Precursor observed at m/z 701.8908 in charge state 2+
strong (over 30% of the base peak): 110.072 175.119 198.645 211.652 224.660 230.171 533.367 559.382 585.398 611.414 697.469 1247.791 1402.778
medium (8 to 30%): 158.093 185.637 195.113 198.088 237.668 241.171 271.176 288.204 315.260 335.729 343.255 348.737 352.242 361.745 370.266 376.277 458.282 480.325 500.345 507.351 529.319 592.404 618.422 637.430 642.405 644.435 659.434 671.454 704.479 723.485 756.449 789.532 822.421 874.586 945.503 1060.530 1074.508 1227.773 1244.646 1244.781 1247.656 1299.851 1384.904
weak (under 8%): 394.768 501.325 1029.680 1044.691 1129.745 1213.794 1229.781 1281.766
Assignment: (+229.16)-IDALNTEELR, probable, 90%
Mods: a TMT 6/10/11-plex tag on the N-terminus
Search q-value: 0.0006
Protein match: Oxidation resistance protein 1 (OXR1, Q8N573)
Precursor neutral mass: 1401.767 Da
Order taken from the database: T6-E8
Marked peaks: 158.093 -> y1-NH3, 175.119 -> y1, 230.171 -> tag ion, 271.176 -> y2-NH3, 288.204 -> y2, 315.260 -> a1, 343.255 -> b1, 458.282 -> b2, 501.325 -> a3, 529.319 -> b3, 642.405 -> b4, 756.449 -> b5, 945.503 -> y8, 1060.530 -> y9, 1402.778 -> p

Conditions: Sample origin: Homo sapiens. Recorded for this sample: strain: iPSC line with NKX2-1 GFP and SFTPC tdTomato reporters; material: iPSC-derived alveolar epithelial type 2 cells; genotype: doxycycline-inducible KRAS G12D in AAVS1; extract: whole proteome; tmt mix: doxycycline vs vehicle. Protein digestion was performed with trypsin. Note that the instrument was Q Exactive HF-X. Processing: isotope clusters collapsed and converted to charge 1; other peaks left as measured.